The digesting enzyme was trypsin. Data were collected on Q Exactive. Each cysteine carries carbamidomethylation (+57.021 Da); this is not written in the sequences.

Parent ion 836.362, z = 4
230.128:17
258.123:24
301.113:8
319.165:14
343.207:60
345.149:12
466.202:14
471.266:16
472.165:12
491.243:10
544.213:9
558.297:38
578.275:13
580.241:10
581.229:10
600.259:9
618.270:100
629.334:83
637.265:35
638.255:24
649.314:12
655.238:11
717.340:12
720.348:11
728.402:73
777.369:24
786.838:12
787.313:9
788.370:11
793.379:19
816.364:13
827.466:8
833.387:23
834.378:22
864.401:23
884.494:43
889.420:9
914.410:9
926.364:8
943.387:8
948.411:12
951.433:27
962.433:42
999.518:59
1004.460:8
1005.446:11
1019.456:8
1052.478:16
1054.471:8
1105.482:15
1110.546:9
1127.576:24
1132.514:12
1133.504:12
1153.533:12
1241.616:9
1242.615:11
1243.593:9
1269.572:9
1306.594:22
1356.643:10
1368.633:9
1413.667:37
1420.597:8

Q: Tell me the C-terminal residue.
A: It is lysine (K).

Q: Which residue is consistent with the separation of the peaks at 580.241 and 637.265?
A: Delta = 57.024; match: glycine (G) (residue mass 57.021).

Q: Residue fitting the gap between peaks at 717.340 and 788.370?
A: Gap of 71.030 observed, consistent with residue mass 71.037 for alanine (A).

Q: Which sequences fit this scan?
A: HAEQNGPVDGQGDNPGTQAAEHGADTAVPSDGDK
Match confidence: high

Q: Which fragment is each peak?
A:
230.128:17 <?>
258.123:24 <?>
301.113:8 <DGQ internal>
319.165:14 <y3>
343.207:60 <?>
345.149:12 <?>
466.202:14 <b4>
471.266:16 <?>
472.165:12 <PSDGD internal>
491.243:10 <?>
544.213:9 <?>
558.297:38 <?>
578.275:13 <?>
580.241:10 <b5>
581.229:10 <?>
600.259:9 <y6-H2O>
618.270:100 <y6>
629.334:83 <?>
637.265:35 <b6>
638.255:24 <?>
649.314:12 <?>
655.238:11 <?>
717.340:12 <y7>
720.348:11 <?>
728.402:73 <?>
777.369:24 <?>
786.838:12 <?>
787.313:9 <?>
788.370:11 <y8>
793.379:19 <?>
816.364:13 <b8-NH3>
827.466:8 <?>
833.387:23 <b8>
834.378:22 <?>
864.401:23 <?>
884.494:43 <?>
889.420:9 <y9>
914.410:9 <?>
926.364:8 <?>
943.387:8 <?>
948.411:12 <b9>
951.433:27 <?>
962.433:42 <y20(2+)>
999.518:59 <?>
1004.460:8 <y10>
1005.446:11 <b10>
1019.456:8 <y21(2+)>
1052.478:16 <?>
1054.471:8 <?>
1105.482:15 <y23(2+)>
1110.546:9 <?>
1127.576:24 <?>
1132.514:12 <y12>
1133.504:12 <b11>
1153.533:12 <?>
1241.616:9 <?>
1242.615:11 <?>
1243.593:9 <?>
1269.572:9 <y13>
1306.594:22 <?>
1356.643:10 <?>
1368.633:9 <?>
1413.667:37 <?>
1420.597:8 <?>

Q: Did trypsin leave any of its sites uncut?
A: None present.